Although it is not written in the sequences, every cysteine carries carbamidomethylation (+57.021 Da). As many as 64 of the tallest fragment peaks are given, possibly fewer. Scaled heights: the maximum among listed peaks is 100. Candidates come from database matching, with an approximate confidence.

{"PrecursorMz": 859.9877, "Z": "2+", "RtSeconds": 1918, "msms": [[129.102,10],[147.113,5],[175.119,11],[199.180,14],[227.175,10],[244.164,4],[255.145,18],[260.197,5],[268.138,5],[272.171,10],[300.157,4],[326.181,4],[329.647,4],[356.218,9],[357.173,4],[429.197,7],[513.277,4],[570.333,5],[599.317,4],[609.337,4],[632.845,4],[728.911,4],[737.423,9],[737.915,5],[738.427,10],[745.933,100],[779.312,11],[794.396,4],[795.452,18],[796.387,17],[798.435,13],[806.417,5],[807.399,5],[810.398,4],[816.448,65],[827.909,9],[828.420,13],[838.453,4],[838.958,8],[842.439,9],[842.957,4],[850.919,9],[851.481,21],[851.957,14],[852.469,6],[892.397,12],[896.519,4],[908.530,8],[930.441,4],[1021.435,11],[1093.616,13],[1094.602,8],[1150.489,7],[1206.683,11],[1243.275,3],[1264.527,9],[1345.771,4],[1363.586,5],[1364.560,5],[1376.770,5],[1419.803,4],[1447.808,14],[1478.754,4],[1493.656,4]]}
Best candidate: VEQRLGQLGPAGGLAPR
Match confidence: 99%
Molecular formula: C74H127N25O22
Error: +1.2 ppm
Bond coverage: 12 of 16
Order not shown by the fragments: V1-E2, G6-Q7, P10-A11, G13-L14
Peak assignments: 175.12 = y1 | 272.17 = y2 | 570.33 = y6 | 738.43 = y8 | 795.45 = y9 | 908.53 = y10 | 1093.62 = y12 | 745.93 = y15^2 | 357.17 = b3 | 513.28 = b4 | 1206.68 = b12 | 1376.77 = b14 | 1447.81 = b15 | 255.15 = y2-NH3 | 326.18 = y3-NH3 | 1345.77 = y14-NH3 | 737.42 = y15-NH3^2 | 609.34 = b5-NH3 | 1419.80 = a15 | 851.48 = precursor-NH3^2

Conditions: Sample details: run type: standard. Peptide fragmentation: HCD. Origin: chemical peptide synthesis.